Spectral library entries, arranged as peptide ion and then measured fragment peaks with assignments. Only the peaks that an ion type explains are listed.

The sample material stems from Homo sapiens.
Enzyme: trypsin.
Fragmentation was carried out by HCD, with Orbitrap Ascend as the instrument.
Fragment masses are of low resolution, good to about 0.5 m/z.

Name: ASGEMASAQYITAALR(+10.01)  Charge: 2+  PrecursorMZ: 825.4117
185.1|0.123 y1
345.1|0.190 b4
440.2|0.127 y4
458.1|0.163 b5-H2O
476.2|0.108 b5
529.3|0.108 b6-H2O
541.4|0.220 y5
616.3|0.108 b7-H2O
654.5|0.183 y6
816.5|0.135 precursor-H2O²⁺
817.5|0.440 y7
928.4|0.110 y8-NH3
945.6|0.589 y8
1016.6|0.453 y9
1103.6|1.000 y10
1174.7|0.604 y11
1305.7|0.359 y12
ID confidence: very strong

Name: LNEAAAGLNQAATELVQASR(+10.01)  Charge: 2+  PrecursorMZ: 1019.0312
185.1|0.177 y1
228.1|0.263 b2
272.1|0.185 y2
343.1|0.364 y3
357.1|0.260 b3
471.2|0.360 y4
570.3|0.295 b6 or y5
725.5|0.500 y14-H2O²⁺
812.5|0.207 y7
913.5|0.321 y8
962.5|0.185 y19²⁺
984.4|0.844 y9
1055.6|0.501 y10
1183.7|0.295 y11
1297.7|0.736 y12
1410.8|0.205 y13
1467.7|1.000 y14
1538.8|0.584 y15
1609.8|0.328 y16
ID confidence: very strong

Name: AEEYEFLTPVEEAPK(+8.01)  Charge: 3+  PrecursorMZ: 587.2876
155.1|0.229 y1
173.1|0.203 a2
201.1|0.242 b2
252.2|0.231 y2
323.1|0.116 y3
330.1|0.170 b3
389.1|0.516 y7²⁺
439.9|0.228 y8²⁺
581.3|0.309 y5
680.4|0.261 y6
769.3|0.121 b6
777.5|1.000 y7
778.6|0.162 y7+i
878.5|0.223 y8
ID confidence: very strong

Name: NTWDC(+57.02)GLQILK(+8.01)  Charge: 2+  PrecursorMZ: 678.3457
137.1|0.166 y1-H2O
155.1|0.187 y1
159.1|0.515 immonium W
188.1|0.312 a2
216.1|0.155 b2
268.2|0.181 y2
381.3|0.140 y3
384.1|0.087 b3-H2O
492.3|0.073 y4-NH3
500.1|0.069 b4-NH3
509.3|0.175 y4
669.4|0.135 precursor-H2O²⁺
839.5|0.503 y7
954.6|1.000 y8
1140.6|0.690 y9
ID confidence: very strong

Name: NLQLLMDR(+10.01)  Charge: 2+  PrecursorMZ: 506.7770
185.1|0.226 y1
200.1|0.477 a2
228.2|0.117 b2
300.1|0.058 y2
338.2|0.121 b3-H2O
356.2|0.138 b3
384.2|0.102 y6-H2O²⁺
413.2|0.050 y3-H2O
431.2|0.162 y3
544.3|0.354 y4
657.4|1.000 y5
767.5|0.104 y6-H2O
768.5|0.169 y6-NH3
785.5|0.731 y6
786.5|0.052 y6+i
ID confidence: very strong